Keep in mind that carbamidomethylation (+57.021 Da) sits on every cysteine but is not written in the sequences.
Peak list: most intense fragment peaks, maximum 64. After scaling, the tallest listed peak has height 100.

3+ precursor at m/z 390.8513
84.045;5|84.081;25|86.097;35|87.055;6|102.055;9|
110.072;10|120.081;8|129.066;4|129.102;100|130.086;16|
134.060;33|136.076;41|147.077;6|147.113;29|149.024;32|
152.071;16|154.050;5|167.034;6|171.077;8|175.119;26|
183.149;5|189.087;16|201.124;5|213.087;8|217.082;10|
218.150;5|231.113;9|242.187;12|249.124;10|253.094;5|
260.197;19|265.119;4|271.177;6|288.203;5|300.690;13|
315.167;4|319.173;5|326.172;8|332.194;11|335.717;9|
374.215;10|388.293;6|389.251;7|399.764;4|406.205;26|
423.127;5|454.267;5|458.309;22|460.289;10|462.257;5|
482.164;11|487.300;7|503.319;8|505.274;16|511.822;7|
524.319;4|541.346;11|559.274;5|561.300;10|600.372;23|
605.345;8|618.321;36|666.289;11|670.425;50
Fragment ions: 147.113: y1 +K, 189.087: y3²⁺ +DD, 242.187: b2 +KI, 666.289: b5 +QES[Phospho], 129.102: y1-H2O, 130.086: y1-NH3, 84.045: immonium E-H2O, 84.081: immonium K-NH3, 86.097: immonium L/I, 102.055: immonium E
Peptide call: KIQES[Phospho]KDDK
Certainty: almost certain
Next best: none close
Mods: phosphorylation on S5
Chemical formula: C45H80N13O21P
Theoretical neutral mass: 1169.5329 Da
Mass error: -0.7 ppm
Matched intensity: 29%

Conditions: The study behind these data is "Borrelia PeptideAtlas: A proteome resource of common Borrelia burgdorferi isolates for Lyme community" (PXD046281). Origin (species): Borreliella burgdorferi.